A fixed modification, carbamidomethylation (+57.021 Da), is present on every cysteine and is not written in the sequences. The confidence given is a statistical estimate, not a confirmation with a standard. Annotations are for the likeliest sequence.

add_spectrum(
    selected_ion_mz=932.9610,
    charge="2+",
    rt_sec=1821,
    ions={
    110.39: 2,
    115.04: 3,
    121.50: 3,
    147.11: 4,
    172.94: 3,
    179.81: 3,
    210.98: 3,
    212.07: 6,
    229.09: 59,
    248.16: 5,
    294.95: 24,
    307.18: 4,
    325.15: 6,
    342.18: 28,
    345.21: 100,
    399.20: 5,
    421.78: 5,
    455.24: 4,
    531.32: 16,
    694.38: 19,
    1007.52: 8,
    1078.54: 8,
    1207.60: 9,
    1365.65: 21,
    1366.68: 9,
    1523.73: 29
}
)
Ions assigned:
mz,ion
147.11,y1
248.16,y2
345.21,y3
531.32,y5
694.38,y6
1007.52,y9
1078.54,y10
1207.60,y11
1365.65,y13
1523.73,y15
229.09,b2
342.18,b3
399.20,b4
212.07,b2-NH3
325.15,b3-NH3
Possible sequences: {"NNLGTGTEANQAYSVPTK": "99%"}
Monoisotopic mass: 1863.8963 Da
Share of listed intensity explained: 84%
Bond coverage: 12 of 17
Taxon: Homo sapiens
Precursor neutral mass: 1863.907 Da
Residues the ladder does not order: G6-T7, N10-A12, S14-V15

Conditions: Sample: Homo sapiens. Fragmentation | HCD.